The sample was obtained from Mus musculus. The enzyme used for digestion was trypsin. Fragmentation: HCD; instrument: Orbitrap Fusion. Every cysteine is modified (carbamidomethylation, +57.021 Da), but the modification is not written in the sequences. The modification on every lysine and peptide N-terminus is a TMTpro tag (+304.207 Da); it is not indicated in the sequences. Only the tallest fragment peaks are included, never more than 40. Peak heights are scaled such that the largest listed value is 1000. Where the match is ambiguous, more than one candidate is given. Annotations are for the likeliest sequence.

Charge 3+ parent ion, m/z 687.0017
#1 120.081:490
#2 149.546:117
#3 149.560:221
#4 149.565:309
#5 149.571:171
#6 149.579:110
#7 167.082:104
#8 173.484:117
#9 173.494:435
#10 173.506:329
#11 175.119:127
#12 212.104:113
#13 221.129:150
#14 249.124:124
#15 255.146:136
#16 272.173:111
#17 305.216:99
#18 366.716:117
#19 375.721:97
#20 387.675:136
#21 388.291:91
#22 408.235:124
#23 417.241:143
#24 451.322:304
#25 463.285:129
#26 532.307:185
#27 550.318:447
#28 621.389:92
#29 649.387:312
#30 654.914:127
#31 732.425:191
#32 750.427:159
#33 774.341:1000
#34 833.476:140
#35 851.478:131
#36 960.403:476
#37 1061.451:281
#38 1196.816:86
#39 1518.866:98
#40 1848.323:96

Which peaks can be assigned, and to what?
y1 +R at 175.12, y2 +P at 272.17, y6 at 774.34, y6++ at 387.68, y8 +GE at 960.40, y9 +T at 1061.45, b2 +AS at 463.29, b3 +S at 550.32, b4 +V at 649.39, b5 +T at 750.43, b6 +T at 851.48, y2-NH3 at 255.15, b3-H2O at 532.31, b5-H2O at 732.43, b6-H2O at 833.48, a4 at 621.39, int(PN) at 212.10, int(TF-CO) at 221.13, int(TF) at 249.12, immonium F at 120.08, intact tag at 305.22

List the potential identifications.
ASSVTTFTGEPNMCPR
Assignment confidence: 99%
Next best: -

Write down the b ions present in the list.
b2, b3, b4, b5 and b6.

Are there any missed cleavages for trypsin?
None present.

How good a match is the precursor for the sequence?
Since the calculated m/z is 687.0018, the error works out to -0.1 ppm.